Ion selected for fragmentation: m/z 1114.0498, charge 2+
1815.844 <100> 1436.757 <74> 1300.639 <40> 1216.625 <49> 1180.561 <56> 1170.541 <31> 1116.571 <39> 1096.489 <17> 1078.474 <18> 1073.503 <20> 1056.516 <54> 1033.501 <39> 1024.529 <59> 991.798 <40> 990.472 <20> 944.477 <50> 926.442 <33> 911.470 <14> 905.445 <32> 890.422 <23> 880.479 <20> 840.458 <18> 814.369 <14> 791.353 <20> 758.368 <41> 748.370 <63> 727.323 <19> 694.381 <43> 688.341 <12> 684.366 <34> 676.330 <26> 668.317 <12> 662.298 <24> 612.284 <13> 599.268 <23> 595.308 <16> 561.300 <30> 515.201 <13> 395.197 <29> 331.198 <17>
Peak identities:
y3	395.197
y5	595.308
y6	758.368
y8	944.477
y11	1300.639
y18++	1056.516
b5	599.268
b6	727.323
b7	814.369
b10	1170.541
y3-CH4SO	331.198
y6-CH4SO	694.381
y8-CH4SO	880.479
y13-CH4SO	1436.757
y18-CH4SO++	1024.529
b16-NH3	1815.844
Best match: DPEKEQSLENLSVYTVTM[+15.9949]K
Certainty: 99%
Modifications: oxidation on M18
Molecular formula: C95H155N23O36S
Monoisotopic mass: 2226.0726 Da
Cleavages seen: 10 of 18
Order not shown by the fragments: P2-E5, E9-N10, S12-V13, T15-V16, T17-K19

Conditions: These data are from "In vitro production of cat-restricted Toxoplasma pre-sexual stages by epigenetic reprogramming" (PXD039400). Species in the dataset: Homo sapiens and Toxoplasma gondii RH. Sample conditions: strain: RH AP2XII-1 mAID / AP2XI-2 mAID; material: infected human foreskin fibroblast cells; genotype: AP2XII-1 and AP2XI-2 conditional double knockdown (auxin-inducible degron); treatment: indole-3-acetic acid (AP2 depletion); time: 48 h; medium: DMEM with 10% fetal bovine serum. The peptides come from proteins digested with trypsin. Data acquired on Q Exactive HF.